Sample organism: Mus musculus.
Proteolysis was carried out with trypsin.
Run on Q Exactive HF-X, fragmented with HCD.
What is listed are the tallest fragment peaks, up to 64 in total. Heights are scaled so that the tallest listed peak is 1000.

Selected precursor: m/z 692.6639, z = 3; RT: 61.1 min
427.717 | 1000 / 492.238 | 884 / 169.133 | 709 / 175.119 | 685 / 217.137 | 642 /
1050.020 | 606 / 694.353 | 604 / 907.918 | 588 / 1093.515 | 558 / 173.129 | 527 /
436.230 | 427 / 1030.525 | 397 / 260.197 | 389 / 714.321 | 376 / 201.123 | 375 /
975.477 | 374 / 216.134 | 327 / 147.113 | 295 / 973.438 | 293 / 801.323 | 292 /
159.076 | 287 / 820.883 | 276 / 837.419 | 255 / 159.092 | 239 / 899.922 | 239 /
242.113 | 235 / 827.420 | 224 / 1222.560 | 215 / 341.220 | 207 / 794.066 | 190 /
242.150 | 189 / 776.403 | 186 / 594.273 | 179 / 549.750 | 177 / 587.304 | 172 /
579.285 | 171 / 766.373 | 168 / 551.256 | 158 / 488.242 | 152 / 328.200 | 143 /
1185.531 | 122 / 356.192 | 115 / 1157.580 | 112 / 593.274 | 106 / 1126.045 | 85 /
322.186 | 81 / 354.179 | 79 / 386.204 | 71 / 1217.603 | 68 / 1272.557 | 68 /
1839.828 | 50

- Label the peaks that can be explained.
  175.119 is y_1 +R, 436.230 is y_3 +FN, 551.256 is y_4 +D, 354.179 is y_5(2+) +R, 427.717 is y_6(2+) +F, 492.238 is y_7(2+) +E, 549.750 is y_8(2+) +D, 714.321 is y_11(2+) +PTM, 1093.515 is b_9, 1222.560 is b_10 +E, 820.883 is b_13(2+) +FRD, 907.918 is y_14-NH3(2+), 973.438 is y_15-NH3(2+), 217.137 is a_2

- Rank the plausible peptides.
  1. IMTFRPTMDEFRDFNR	confident